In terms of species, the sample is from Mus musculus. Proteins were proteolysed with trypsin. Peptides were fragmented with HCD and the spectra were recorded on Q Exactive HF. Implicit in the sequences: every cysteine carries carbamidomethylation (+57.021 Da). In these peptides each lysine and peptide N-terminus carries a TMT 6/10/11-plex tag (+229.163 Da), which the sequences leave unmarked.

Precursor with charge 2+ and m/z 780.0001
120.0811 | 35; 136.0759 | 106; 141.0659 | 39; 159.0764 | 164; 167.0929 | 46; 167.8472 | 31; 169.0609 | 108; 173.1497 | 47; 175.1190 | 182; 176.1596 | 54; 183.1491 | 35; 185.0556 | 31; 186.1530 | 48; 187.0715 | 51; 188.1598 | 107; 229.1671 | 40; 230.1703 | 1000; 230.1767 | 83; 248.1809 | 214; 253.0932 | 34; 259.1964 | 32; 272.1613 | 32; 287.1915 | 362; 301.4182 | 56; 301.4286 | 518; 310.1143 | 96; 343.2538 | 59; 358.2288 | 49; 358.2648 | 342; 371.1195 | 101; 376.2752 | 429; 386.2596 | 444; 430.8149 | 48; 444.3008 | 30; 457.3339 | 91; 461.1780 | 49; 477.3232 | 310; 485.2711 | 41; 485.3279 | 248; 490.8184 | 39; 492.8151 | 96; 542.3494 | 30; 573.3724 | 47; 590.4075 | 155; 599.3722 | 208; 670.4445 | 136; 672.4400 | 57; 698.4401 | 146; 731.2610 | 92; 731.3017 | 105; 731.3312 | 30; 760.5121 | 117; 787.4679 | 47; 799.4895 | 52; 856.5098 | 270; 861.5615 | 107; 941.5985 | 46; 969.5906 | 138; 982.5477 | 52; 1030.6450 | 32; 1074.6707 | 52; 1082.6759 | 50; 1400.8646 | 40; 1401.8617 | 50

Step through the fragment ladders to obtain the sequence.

At charge 2+, a precursor m/z of 780.0001 gives a neutral mass of 1557.986 Da.

The y series is read from the C-terminus and starts from water plus a proton (19.018):
y1 376.2752: +357.2574 = K(+229.16)
y2 477.3232: +101.0480 = T
y3 590.4075: +113.0843 = L/I
y5 760.5121: +170.1046 = maybe A + V, or G + L/I; order not shown
y6 861.5615: +101.0494 = T
y 1074.6707: +213.1092 = maybe G + R, or N + V; order not shown
How far from the last y ion to MH+? 484.32 = maybe R + V, after taking off the terminal +229.16; order not shown

b series, N-terminal residue first, counted from a proton (1.007):
b1 287.1915: +286.1842 = G with the terminal +229.16
b2 386.2596: +99.0681 = V
b3 485.3279: +99.0683 = V
b4 542.3494: +57.0215 = G
b5 599.3722: +57.0228 = G
b6 698.4401: +99.0679 = V
b7 799.4895: +101.0494 = T
b8 856.5098: +57.0203 = G
b9 969.5906: +113.0808 = L/I
b10 1082.6759: +113.0853 = L/I
MH+ - H2O - last b ion: 458.31 = maybe K(+229.16) + T; order not shown

Match: GVVGGVTGIITK, calculated mass 1557.986 Da. The steps do not tell L from I, so the letters chosen there are not shown by the ladders.

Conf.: 99%
Peak labels: 141.0659 -> internal TG-H2O; 159.0764 -> internal TG; 230.1703 -> cleaved tag; 259.1964 -> a1; 272.1613 -> internal TGI; 287.1915 -> b1; 358.2648 -> a2; 376.2752 -> y1; 386.2596 -> b2; 457.3339 -> a3; 477.3232 -> y2; 485.3279 -> b3; 542.3494 -> b4; 590.4075 -> y3; 599.3722 -> b5; 670.4445 -> a6; 698.4401 -> b6; 760.5121 -> y5; 799.4895 -> b7; 856.5098 -> b8; 861.5615 -> y6; 941.5985 -> a9; 969.5906 -> b9; 1074.6707 -> y9; 1082.6759 -> b10